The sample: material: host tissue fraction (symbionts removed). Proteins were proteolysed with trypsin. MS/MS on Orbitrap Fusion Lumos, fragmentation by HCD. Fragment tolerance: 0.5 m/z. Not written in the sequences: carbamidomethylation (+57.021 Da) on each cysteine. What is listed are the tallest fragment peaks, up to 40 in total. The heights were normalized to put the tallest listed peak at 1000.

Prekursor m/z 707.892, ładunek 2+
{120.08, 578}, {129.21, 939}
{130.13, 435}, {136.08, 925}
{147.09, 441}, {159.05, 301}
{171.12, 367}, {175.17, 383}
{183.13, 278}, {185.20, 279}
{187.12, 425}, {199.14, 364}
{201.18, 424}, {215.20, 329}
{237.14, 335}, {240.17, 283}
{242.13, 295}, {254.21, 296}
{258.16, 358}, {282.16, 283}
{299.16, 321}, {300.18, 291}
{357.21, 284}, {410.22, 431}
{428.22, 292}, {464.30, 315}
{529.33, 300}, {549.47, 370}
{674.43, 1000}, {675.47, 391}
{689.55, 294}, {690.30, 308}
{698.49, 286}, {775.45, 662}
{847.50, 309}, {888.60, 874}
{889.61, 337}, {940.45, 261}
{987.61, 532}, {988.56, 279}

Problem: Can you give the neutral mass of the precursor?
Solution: Applying (m/z − 1.00728) × 2 yields 1413.769 Da.

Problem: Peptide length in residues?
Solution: The peptide has 13 residues.

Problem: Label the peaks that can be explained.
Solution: {"129.21": "y1-H2O", "147.09": "y1", "159.05": "a2", "187.12": "b2", "282.16": "b3-H2O", "300.18": "b3", "410.22": "b4-H2O", "428.22": "b4", "464.30": "y4", "674.43": "y6", "675.47": "y6 isotope", "775.45": "y7", "888.60": "y8", "889.61": "y8 isotope", "987.61": "y9", "988.56": "y9 isotope"}

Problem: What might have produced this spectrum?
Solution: EGIQVLTPLETSK, 0.99

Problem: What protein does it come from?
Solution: Dystrophin (A0A913YBN7), residues 749 to 761.

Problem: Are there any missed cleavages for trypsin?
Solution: It has none.

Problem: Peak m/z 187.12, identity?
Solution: The identity of the m/z 187.12 peak is b2: the first 2 residues (EG), charge 1+.